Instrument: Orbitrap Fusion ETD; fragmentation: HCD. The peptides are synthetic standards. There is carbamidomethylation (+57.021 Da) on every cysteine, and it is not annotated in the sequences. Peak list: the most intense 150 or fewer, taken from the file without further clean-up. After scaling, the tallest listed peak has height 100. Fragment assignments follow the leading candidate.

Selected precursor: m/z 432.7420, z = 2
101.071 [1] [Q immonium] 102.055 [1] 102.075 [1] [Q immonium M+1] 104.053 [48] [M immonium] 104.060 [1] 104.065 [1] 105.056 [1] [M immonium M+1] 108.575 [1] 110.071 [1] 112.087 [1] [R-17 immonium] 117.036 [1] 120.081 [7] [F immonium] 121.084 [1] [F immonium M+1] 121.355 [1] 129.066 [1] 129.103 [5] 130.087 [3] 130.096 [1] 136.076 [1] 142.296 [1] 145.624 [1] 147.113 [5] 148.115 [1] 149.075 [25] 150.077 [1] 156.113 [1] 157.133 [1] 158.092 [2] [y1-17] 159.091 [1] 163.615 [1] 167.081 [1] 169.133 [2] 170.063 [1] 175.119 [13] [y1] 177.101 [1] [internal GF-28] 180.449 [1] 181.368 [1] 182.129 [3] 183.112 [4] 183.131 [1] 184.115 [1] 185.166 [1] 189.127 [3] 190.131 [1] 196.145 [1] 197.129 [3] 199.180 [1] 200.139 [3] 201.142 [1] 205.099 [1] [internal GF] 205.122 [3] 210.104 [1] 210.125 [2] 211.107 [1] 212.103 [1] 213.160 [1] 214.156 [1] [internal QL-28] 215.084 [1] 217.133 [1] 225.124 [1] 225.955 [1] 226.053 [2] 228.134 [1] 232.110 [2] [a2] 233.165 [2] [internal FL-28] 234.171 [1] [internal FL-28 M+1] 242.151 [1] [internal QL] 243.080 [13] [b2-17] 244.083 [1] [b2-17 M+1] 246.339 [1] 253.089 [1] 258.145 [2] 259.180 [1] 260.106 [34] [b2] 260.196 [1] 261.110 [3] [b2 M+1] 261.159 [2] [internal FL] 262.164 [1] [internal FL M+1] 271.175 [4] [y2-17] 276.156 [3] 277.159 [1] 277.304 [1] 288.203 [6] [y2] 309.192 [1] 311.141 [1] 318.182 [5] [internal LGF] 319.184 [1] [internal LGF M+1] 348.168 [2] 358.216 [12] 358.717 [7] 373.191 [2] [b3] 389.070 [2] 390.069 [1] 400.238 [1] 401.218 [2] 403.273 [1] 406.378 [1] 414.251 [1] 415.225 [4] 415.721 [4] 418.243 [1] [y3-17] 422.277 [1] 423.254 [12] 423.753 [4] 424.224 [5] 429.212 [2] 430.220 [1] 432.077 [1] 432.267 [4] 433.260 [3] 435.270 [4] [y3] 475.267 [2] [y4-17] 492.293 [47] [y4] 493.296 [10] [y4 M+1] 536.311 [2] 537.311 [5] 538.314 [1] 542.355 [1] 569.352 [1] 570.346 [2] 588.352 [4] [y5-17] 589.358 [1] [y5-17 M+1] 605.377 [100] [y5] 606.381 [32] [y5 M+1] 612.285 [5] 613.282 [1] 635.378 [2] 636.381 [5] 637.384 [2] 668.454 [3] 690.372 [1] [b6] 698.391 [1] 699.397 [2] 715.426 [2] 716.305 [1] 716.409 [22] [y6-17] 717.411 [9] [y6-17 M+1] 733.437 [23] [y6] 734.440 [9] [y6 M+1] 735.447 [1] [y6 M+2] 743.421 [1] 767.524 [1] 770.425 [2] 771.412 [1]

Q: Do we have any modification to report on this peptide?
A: No.

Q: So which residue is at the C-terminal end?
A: That is arginine (R).

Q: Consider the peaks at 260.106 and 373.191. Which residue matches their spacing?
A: With a residue mass of 113.084, leucine or isoleucine (L/I) matches the gap of 113.085.

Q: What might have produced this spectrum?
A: MQLGFLR (99%)

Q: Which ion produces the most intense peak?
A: The ion at m/z 605.377 is y5, corresponding to the last 5 residues (LGFLR), charge 1+.

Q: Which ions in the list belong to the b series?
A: b2, b3 and b6.

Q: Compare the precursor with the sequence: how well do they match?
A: The m/z should be 432.7416 in theory, so the error is +0.8 ppm.